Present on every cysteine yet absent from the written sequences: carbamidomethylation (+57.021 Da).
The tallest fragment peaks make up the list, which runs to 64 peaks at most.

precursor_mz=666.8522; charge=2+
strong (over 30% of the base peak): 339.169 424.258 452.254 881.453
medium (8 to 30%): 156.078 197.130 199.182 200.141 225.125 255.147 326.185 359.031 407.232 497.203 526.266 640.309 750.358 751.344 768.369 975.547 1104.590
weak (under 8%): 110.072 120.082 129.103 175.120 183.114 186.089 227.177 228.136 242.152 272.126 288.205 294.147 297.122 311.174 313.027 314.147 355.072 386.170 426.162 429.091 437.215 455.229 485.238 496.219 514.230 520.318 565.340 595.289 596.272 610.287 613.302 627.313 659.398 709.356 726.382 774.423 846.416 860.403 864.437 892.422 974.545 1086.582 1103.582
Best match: (pyro)-QLNIIQNAEAVH - almost certain
Formula: C58H93N17O19 | Calculated mass: 1331.6834 Da | Mass error: +4.9 ppm | Bond coverage: 10 of 11 | Protein: 4-aminobutyrate aminotransferase, mitochondrial (ABAT, P80404) | Precursor neutral mass: 1331.690 Da | Residues whose order the peaks leave open: Q1-L2
Labelled peaks: 110.072 H immonium, 156.078 y1, 186.089 int NA, 197.130 a2, 199.182 int II-CO, 200.141 int LN-CO, 225.125 b2, 227.177 int II, 228.136 int LN, 242.152 int IQ, 255.147 y2, 272.126 int AEA, 311.174 a3, 314.147 int QNA, 326.185 y3, 339.169 b3, 386.170 int NAEA, 424.258 a4, 437.215 y4-H2O, 452.254 b4, 455.229 y4, 526.266 y5, 565.340 b5, 640.309 y6, 750.358 y7-H2O, 751.344 y7-NH3, 768.369 y7, 881.453 y8

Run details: Sample organism: Homo sapiens. MS2 fragmentation method: HCD.